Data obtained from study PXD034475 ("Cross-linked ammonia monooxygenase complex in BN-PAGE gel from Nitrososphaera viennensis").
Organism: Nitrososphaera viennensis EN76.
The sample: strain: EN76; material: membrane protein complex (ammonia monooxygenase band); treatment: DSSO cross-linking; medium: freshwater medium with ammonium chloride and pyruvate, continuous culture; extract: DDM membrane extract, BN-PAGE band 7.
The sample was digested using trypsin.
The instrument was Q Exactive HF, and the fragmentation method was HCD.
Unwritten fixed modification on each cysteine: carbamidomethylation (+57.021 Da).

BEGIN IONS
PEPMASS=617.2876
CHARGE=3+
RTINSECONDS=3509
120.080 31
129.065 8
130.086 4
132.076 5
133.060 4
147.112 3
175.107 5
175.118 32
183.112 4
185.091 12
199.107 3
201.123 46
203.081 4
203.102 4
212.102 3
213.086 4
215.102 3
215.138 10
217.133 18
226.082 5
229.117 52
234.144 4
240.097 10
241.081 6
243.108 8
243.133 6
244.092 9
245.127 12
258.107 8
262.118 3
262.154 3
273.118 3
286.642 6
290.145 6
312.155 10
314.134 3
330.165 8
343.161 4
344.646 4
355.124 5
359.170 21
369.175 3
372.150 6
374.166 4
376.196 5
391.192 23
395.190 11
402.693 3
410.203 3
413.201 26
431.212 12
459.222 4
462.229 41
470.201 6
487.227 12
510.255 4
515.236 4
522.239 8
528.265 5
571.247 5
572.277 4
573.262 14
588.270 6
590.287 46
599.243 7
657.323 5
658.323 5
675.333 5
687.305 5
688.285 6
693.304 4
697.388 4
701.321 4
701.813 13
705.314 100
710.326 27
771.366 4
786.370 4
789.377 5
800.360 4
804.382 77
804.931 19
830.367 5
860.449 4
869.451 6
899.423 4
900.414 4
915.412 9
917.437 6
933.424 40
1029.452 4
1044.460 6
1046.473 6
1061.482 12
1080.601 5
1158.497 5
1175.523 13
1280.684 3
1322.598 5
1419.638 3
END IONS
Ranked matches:
* VETTPFNQEVDQATDR	99%
Modified residues: none
Molecular formula: C77H120N22O31
Theoretical neutral mass: 1848.8490 Da
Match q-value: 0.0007
Residues the ladder does not order: V1-E2
Marked peaks:
  175.118 y1 +R
  290.145 y2 +D
  391.192 y3 +T
  462.229 y4 +A
  590.287 y5 +Q
  705.314 y6 +D
  804.382 y7 +V
  402.693 y7++
  933.424 y8 +E
  1061.482 y9 +Q
  1175.523 y10 +N
  588.270 y10++
  1322.598 y11 +F
  1419.638 y12 +P
  710.326 y12++
  229.117 b2 +VE
  330.165 b3 +T
  431.212 b4 +T
  528.265 b5 +P
  675.333 b6 +F
  789.377 b7 +N
  917.437 b8 +Q
  1046.473 b9 +E
  273.118 y2-NH3
  374.166 y3-NH3
  572.277 y5-H2O
  573.262 y5-NH3
  286.642 y5-H2O++
  687.305 y6-H2O
  688.285 y6-NH3
  344.646 y6-NH3++
  786.370 y7-H2O
  915.412 y8-H2O
  1044.460 y9-NH3
  522.239 y9-H2O++
  1158.497 y10-NH3
  701.321 y12-H2O++
  701.813 y12-NH3++
  312.155 b3-H2O
  413.201 b4-H2O
  510.255 b5-H2O
  657.323 b6-H2O
  771.366 b7-H2O
  899.423 b8-H2O
  900.414 b8-NH3
  1029.452 b9-NH3
  201.123 a2
  175.107 int. TT-CO
  185.091 int. TT-H2O
  199.107 int. TP
  203.102 int. TT
  215.102 int. VD
  217.133 int. PF-CO
  240.097 int. QE-H2O
  243.108 int. NQ
  244.092 int. DQ
  245.127 int. PF
  258.107 int. QE
  262.118 int. FN
  343.161 int. VDQ
  359.170 int. PFN
  372.150 int. NQE
  487.227 int. PFNQ
  120.080 F immonium